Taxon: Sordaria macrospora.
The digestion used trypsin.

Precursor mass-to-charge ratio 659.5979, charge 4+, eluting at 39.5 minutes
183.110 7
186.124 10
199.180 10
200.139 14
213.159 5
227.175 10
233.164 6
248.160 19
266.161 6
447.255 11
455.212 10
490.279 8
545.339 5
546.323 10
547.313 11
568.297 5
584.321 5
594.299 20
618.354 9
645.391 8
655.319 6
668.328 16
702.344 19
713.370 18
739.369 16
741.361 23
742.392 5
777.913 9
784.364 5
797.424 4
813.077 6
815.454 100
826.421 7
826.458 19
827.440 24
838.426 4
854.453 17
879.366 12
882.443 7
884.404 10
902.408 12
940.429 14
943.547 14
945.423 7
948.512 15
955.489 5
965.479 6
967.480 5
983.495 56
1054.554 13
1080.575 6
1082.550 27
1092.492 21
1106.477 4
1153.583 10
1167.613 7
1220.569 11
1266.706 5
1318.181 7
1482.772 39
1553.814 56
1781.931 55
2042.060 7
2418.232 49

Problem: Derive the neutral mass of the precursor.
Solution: M = (m/z − 1.00728) × 4 = 2634.362 Da.

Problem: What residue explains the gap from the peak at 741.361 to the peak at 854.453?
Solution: The residue matching the gap of 113.092 is leucine or isoleucine (L/I), residue mass 113.084.

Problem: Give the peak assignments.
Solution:
- 248.160: y2
- 490.279: y4
- 815.454: y7
- 943.547: y8
- 584.321: y10++
- 1266.706: y11
- 1482.772: y13
- 1553.814: y14
- 1781.931: y16
- 2042.060: y18
- 200.139: b2
- 594.299: b5
- 741.361: b6
- 854.453: b7
- 983.495: b8
- 1082.550: b9
- 1153.583: b10
- 2418.232: y21-H2O
- 183.110: b2-NH3
- 965.479: b8-H2O
- 568.297: b10-H2O++
- 713.370: a6
- 826.458: a7
- 1318.181: prec++
- 266.161: int. HK
- 455.212: int. PVEE

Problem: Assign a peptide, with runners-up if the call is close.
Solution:
* AKQEHFLEVASEVSHKPVEEITK, 0.99

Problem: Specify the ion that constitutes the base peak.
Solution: The identity of the m/z 815.454 peak is y7: the last 7 residues (PVEEITK), charge 1+.

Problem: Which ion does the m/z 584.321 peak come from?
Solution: The peak at m/z 584.321 comes from y10++, that is, the last 10 residues (SHKPVEEITK), charge 2+.

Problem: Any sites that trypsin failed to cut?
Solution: The missed-cleavage count is 1, with no cut after K2.